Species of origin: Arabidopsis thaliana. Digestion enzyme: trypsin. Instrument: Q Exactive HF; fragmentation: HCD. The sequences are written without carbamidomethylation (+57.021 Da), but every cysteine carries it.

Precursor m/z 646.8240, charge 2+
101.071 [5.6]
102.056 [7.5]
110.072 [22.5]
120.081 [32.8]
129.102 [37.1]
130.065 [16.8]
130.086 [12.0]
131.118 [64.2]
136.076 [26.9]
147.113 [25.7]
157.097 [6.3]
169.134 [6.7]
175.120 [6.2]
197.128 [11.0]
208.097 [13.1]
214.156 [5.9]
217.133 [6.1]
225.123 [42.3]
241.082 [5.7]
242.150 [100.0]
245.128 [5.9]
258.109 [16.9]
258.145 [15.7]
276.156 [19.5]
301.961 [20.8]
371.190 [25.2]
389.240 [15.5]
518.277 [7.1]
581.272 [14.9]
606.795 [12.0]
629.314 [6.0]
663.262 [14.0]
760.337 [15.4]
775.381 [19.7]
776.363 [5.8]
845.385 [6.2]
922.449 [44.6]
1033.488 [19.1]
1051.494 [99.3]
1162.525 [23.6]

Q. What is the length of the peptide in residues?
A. Number of residues: 10.

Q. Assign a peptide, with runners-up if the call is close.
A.
1. LQEFEQEIEK (near certain, 99%)

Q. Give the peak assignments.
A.
b2 242.150
y8 1051.494
y7 922.449
b2-NH3 225.123
y1-H2O 129.102
F immonium 120.081
y1 147.113
b3 371.190
y9-NH3 1162.525
y6 775.381
y2 276.156
y8-H2O 1033.488
internal-QE 258.109
y2-H2O 258.145
y3 389.240
y9-H2O²⁺ 581.272
y1-NH3 130.086
E immonium 102.056
y4 518.277
y5-NH3 629.314
a2 214.156
Q immonium 101.071

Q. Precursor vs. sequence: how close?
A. m/z (calc) = 646.8221; error = +3.0 ppm.

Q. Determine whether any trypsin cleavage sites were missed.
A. No missed cleavages.